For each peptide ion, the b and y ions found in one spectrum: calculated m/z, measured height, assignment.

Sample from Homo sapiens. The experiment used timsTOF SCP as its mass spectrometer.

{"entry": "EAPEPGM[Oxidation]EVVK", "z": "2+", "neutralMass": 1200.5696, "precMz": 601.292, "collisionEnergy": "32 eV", "mzs": [474.29, 621.33, 678.35, 775.40, 904.44, 956.40, 1001.50], "intensities": [32, 4, 5, 100, 27, 26, 7], "label": ["y4", "y5", "y6", "y7", "y8", "b9", "y9"]}

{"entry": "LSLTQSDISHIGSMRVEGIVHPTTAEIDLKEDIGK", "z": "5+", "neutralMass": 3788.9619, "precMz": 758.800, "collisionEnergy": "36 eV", "mzs": [314.21, 317.22, 415.26, 515.79, 543.31, 561.29, 666.36, 689.38, 765.41, 802.47, 917.49], "intensities": [32, 54, 48, 71, 71, 61, 26, 79, 100, 25, 57], "label": ["b3", "y3", "b4", "y9^2", "b5", "y5", "y12^2", "y6", "y14^2", "y7", "y8"]}

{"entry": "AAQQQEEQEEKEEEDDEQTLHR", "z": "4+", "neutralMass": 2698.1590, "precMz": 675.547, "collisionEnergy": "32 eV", "mzs": [271.14, 312.18, 399.20, 425.26, 507.24, 526.31, 527.26, 571.76, 636.28, 654.37, 656.30, 700.80, 764.85, 783.41, 785.34, 829.37, 893.89, 898.44, 901.37, 913.40, 957.92, 1013.46, 1022.44, 1086.96, 1142.51, 1150.99, 1271.55], "intensities": [69, 100, 14, 57, 78, 82, 32, 59, 79, 44, 40, 34, 55, 45, 22, 58, 51, 64, 47, 20, 31, 60, 34, 72, 34, 59, 21], "label": ["b3", "y2", "b4", "y3", "y8^2", "y4", "b5", "y9^2", "y10^2", "y5", "b6", "y11^2", "y12^2", "y6", "b7", "y13^2", "y14^2", "y7", "b15^2", "b8", "y15^2", "y8", "y16^2", "y17^2", "y9", "y18^2", "y10"]}

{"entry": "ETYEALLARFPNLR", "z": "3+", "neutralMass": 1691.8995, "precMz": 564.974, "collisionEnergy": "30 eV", "mzs": [493.80, 550.34, 585.86, 650.38, 731.91, 782.44], "intensities": [100, 91, 97, 72, 66, 73], "label": ["y8^2", "y9^2", "y10^2", "y11^2", "y12^2", "y13^2"]}

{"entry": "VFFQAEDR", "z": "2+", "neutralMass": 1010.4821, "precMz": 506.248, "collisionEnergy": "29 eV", "mzs": [247.14, 290.15, 419.19, 490.23, 618.28, 765.35, 912.42], "intensities": [47, 16, 79, 100, 78, 59, 79], "label": ["b2", "y2", "y3", "y4", "y5", "y6", "y7"]}

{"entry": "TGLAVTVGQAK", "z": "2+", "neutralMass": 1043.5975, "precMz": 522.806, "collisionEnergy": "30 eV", "mzs": [218.15, 272.16, 343.20, 346.21, 403.23, 442.27, 502.30, 543.31, 603.35, 702.41, 773.45, 827.46, 886.54, 943.56], "intensities": [10, 21, 27, 32, 41, 19, 41, 10, 36, 100, 88, 6, 6, 12], "label": ["y2", "b3", "b4", "y3", "y4", "b5", "y5", "b6", "y6", "y7", "y8", "b9", "y9", "y10"]}

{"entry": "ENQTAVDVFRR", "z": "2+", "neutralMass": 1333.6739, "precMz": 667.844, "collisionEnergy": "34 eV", "mzs": [244.09, 372.15, 473.20, 544.24, 577.36, 857.40, 963.54], "intensities": [68, 100, 60, 57, 67, 66, 60], "label": ["b2", "b3", "b4", "b5", "y4", "b8", "y8"]}

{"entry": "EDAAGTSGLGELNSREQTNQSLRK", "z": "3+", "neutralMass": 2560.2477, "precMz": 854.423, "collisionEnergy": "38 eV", "mzs": [245.08, 316.11, 387.15, 444.17, 503.33, 545.22, 632.25, 673.86, 689.27, 730.88, 787.42, 802.36, 846.48, 851.95, 858.40, 859.38, 880.46, 937.00, 965.51, 988.42, 1009.02, 1059.55, 1088.06, 1123.58], "intensities": [56, 100, 53, 44, 34, 75, 34, 34, 40, 58, 45, 44, 30, 67, 14, 41, 94, 62, 71, 41, 79, 61, 91, 100], "label": ["b2", "b3", "b4", "b5", "y4", "b6", "b7", "y11^2", "b8", "y12^2", "y13^2", "b9", "y7", "y14^2", "b17^2", "b10", "y15^2", "y16^2", "y17^2", "b11", "y18^2", "y19^2", "y20^2", "y21^2"]}

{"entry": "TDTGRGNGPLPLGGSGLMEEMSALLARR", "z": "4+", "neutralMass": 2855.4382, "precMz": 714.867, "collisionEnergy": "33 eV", "mzs": [380.17, 428.70, 485.24, 533.77, 588.31, 628.43, 702.32, 759.34, 810.91, 839.42, 841.42, 895.97, 944.49, 969.47, 970.46, 1049.56], "intensities": [49, 100, 43, 54, 3, 25, 26, 13, 41, 58, 30, 39, 27, 52, 25, 30], "label": ["b8^2", "b9^2", "b10^2", "b11^2", "y10^2", "y5", "b7", "b8", "y15^2", "y16^2", "b18^2", "y17^2", "y18^2", "b10", "b20^2", "y20^2"]}

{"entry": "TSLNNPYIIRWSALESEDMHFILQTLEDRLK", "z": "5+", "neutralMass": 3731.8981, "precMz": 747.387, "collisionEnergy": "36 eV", "mzs": [416.21, 416.30, 437.75, 530.26, 531.32, 627.31, 660.37, 756.93, 773.45, 874.50, 879.96, 903.46, 944.49, 988.00, 988.00, 1052.52, 1115.64, 1144.58], "intensities": [40, 42, 45, 28, 13, 45, 80, 100, 37, 25, 66, 23, 52, 43, 39, 66, 57, 62], "label": ["b4", "y3", "y7^2", "b5", "y4", "b6", "y5", "y12^2", "y6", "y7", "y14^2", "b8", "y15^2", "b17^2", "y16^2", "y17^2", "y9", "y19^2"]}

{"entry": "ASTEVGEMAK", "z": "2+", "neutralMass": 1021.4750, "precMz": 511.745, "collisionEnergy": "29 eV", "mzs": [260.12, 349.19, 389.17, 488.24, 535.25, 545.26, 634.32, 674.30, 763.37, 864.41, 876.38, 951.45], "intensities": [88, 50, 100, 68, 74, 41, 73, 50, 92, 62, 61, 34], "label": ["b3", "y3", "b4", "b5", "y5", "b6", "y6", "b7", "y7", "y8", "b9", "y9"]}

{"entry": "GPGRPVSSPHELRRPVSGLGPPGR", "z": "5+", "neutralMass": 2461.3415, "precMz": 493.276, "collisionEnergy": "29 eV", "mzs": [329.19, 368.20, 426.25, 483.27, 486.75, 564.33, 651.36, 653.37, 738.39, 740.40, 936.53, 1092.63], "intensities": [98, 30, 44, 100, 64, 95, 61, 55, 52, 84, 44, 8], "label": ["y3", "b4", "y4", "y5", "b10^2", "b6", "b7", "y7", "b8", "y8", "y10", "y11"]}

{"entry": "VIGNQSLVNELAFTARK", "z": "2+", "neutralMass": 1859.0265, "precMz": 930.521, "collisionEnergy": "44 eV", "mzs": [270.18, 374.25, 384.22, 475.30, 512.28, 599.31, 622.37, 693.40, 712.40, 935.53, 1049.57, 1148.64, 1261.73, 1348.76], "intensities": [70, 71, 54, 100, 78, 20, 23, 44, 80, 48, 61, 63, 22, 32], "label": ["b3", "y3", "b4", "y4", "b5", "b6", "y5", "y6", "b7", "y8", "y9", "y10", "y11", "y12"]}